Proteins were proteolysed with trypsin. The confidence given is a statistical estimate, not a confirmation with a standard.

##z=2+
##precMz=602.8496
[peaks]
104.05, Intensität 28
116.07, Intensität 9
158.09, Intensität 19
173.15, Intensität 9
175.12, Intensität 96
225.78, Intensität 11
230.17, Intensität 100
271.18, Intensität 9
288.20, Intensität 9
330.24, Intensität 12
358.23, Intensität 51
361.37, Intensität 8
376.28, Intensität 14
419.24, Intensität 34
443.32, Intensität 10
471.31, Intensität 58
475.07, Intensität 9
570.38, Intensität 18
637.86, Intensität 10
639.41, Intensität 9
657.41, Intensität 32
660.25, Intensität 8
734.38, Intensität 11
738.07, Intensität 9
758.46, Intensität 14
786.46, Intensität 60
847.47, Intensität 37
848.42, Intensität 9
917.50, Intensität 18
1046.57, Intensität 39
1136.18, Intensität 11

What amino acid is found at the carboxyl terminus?
R (arginine).

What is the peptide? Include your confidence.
{"(tmt)-QIVSEMLR": "99%"}

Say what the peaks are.
intact tag 230.17
y1 175.12
b5 786.46
b2 471.31
b1 358.23
y7 847.47
y3 419.24
b4 657.41
imm(M) 104.05
y1-NH3 158.09
b3 570.38
b6 917.50
a5 758.46
a1 330.24
y6 734.38
a2 443.32
y2-NH3 271.18
y2 288.20
b4-H2O 639.41